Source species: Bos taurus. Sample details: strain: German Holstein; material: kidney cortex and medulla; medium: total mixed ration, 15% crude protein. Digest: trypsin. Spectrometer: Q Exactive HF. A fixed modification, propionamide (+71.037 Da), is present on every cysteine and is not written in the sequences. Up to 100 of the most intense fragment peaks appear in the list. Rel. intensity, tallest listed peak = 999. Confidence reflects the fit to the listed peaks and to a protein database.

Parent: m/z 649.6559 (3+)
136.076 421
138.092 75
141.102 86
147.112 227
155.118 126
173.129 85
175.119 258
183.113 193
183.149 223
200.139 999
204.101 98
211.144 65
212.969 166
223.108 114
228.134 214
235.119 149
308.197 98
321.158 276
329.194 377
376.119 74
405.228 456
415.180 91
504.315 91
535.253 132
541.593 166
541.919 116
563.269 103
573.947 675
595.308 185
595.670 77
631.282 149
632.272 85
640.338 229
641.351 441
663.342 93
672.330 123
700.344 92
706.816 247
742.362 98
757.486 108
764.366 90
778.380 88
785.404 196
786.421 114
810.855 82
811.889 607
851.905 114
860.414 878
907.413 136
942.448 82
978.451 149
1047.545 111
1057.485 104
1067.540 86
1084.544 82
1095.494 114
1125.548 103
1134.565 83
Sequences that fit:
1. NLPPLTADFAEDKDVCK (prob. 99%)
Modified residues: only the fixed ones | Monoisotopic mass: 1945.9455 Da | Cleavages seen: 12 of 16 | Source protein: Albumin (ALB, P02769) | Residues: 324-340 | Termini: one end was not made by the enzyme | Order not shown by the fragments: N1-L2, P4-L5, T6-D8
Interpreted peaks: 147.11 [y1], 321.16 [y2], 535.25 [y4], 663.34 [y5], 778.38 [y6], 907.41 [y7], 978.45 [y8], 563.27 [y9++], 706.82 [y12++], 811.89 [y14++], 541.59 [y14+++], 860.41 [y15++], 573.95 [y15+++], 228.13 [b2], 764.37 [b14++], 851.91 [y15-NH3++], 200.14 [a2], 308.20 [internal LPP], 595.31 [internal PPLTAD]